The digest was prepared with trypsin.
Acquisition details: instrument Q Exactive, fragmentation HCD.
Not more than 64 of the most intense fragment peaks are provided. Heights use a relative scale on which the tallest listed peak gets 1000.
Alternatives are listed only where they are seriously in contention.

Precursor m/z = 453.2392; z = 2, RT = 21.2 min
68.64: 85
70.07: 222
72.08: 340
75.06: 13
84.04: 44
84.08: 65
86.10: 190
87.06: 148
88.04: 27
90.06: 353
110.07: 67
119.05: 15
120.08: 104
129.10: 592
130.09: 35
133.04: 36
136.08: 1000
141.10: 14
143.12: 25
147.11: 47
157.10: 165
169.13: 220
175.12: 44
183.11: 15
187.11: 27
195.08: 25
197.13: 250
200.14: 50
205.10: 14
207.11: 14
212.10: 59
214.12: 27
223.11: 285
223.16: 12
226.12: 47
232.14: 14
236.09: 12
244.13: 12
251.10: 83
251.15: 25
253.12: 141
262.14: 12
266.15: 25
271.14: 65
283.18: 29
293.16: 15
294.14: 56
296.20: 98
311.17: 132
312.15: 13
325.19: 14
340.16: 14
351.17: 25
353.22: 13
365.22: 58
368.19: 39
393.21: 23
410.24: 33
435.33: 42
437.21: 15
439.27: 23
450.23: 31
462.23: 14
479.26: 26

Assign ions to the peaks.
90.06  y1+ +A
253.12  y2+ +Y
157.10  b2+ +GV
271.14  b3+ +N
368.19  b4+ +P
351.17  b4-NH3+
450.23  b5-NH3+
129.10  a2+
169.13  int(PV-CO)
187.11  int(VS)
197.13  int(PV)
212.10  int(NP)
214.12  int(VN)
223.11  int(SY-CO)
251.10  int(SY)
296.20  int(PVV)
311.17  int(VNP)
410.24  int(VNPV)
70.07  imm P
72.08  imm V
87.06  imm N
136.08  imm Y

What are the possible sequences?
GVNPVVSYA [good]

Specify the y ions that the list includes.
y1 and y2.

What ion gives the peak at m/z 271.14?
The m/z 271.14 peak is b3+, meaning the first 3 residues (GVN), charge 1+.